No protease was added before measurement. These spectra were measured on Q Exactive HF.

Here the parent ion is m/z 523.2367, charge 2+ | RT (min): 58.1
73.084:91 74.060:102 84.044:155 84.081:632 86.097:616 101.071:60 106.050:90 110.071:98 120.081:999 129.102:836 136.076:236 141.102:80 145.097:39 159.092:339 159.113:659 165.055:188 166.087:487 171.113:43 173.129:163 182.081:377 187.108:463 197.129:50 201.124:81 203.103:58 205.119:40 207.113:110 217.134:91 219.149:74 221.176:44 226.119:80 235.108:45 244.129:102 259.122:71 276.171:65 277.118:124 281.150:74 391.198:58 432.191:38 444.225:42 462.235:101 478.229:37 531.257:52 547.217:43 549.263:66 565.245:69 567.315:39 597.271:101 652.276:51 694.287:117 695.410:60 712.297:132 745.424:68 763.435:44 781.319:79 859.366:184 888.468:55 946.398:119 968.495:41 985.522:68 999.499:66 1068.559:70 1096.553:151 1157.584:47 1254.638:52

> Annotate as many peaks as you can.
ion	m/z
y1+	166.087
y5+	597.271
y6+	712.297
y7+	859.366
y8+	946.398
b2+	187.108
y2-H2O+	277.118
y6-H2O+	694.287
a2+	159.113
int(FDK)	391.198
int(KACE)	432.191
int(FDKA)	462.235
int(SFDK)	478.229
immonium E-H2O	84.044
immonium K-NH3	84.081
immonium F	120.081

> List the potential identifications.
VSFDKACEF (99%)

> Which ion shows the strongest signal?
Identity of m/z 120.081: immonium F - the immonium ion of phenylalanine.

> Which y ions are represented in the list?
y1, y5, y6, y7 and y8.

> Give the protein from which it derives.
Talin-1 (TLN1, Q9Y490, Homo sapiens), residues 230 to 238.

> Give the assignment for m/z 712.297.
m/z: 712.297 | Ion: y6+ | Description: the last 6 residues (DKACEF), charge 1+